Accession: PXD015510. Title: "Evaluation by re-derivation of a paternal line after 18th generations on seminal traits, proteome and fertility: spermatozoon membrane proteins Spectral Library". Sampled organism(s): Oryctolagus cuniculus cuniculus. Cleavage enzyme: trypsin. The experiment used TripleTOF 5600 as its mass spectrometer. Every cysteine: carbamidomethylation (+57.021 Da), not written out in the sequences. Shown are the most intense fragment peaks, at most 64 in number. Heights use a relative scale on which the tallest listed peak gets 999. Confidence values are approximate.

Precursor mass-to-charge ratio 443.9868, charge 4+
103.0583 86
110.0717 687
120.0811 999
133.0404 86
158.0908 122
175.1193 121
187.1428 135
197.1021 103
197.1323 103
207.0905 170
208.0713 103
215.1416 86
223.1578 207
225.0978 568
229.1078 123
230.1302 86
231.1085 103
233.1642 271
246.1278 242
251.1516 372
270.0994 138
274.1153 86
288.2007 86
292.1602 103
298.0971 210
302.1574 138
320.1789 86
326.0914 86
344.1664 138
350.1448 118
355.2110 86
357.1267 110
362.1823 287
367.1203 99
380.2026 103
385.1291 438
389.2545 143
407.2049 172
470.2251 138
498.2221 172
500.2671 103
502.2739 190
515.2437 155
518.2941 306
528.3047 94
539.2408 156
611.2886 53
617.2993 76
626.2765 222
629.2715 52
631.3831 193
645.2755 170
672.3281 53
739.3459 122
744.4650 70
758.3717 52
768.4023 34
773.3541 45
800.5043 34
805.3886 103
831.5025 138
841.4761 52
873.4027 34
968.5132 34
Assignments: 175.1193 = y1 +R; 288.2007 = y2 +L; 389.2545 = y3 +T; 518.2941 = y4 +E; 631.3831 = y5 +I; 744.4650 = y6 +I; 831.5025 = y7 +S; 251.1516 = b2 +HL; 805.3886 = b7; 515.2437 = b9^2 +HS; 158.0908 = y1-17; 362.1823 = b3-18; 223.1578 = a2; 350.1448 = int(PDH); 110.0717 = H immonium
Best candidate: HLEVNPDHSIIETLR
ID confidence: high, 99%
Mass error: -2.0 ppm
Backbone bonds with an ion: 9 of 14
Order taken from the database: H1-L2, E3-D7